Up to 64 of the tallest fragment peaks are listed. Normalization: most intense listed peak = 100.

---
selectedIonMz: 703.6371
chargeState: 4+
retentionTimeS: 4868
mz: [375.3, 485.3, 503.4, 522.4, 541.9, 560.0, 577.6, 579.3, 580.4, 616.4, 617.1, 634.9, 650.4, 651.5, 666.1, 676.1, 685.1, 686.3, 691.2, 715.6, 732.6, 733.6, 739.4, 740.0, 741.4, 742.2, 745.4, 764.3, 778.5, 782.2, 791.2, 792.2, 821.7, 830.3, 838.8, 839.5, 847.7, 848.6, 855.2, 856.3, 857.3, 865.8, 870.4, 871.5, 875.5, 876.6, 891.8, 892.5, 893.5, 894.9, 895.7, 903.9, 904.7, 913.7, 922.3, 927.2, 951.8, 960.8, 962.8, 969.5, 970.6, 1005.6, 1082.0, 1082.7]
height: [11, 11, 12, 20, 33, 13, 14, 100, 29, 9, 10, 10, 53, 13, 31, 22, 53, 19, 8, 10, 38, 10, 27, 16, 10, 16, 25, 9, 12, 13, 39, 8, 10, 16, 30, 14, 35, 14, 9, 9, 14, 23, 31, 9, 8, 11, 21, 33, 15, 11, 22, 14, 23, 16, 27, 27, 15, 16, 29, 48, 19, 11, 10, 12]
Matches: no reliable match

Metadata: Species of origin: Granulicella sp. Conditions of this sample: strain: 5B5; genome: CP046444; material: cells (cytosolic protein extract); time: day 4 of growth; medium: PSYL5 medium. The digesting enzyme was trypsin. Instrument: LTQ Orbitrap Velos, CID. Low-resolution MS/MS; allow 0.5 m/z on fragment masses.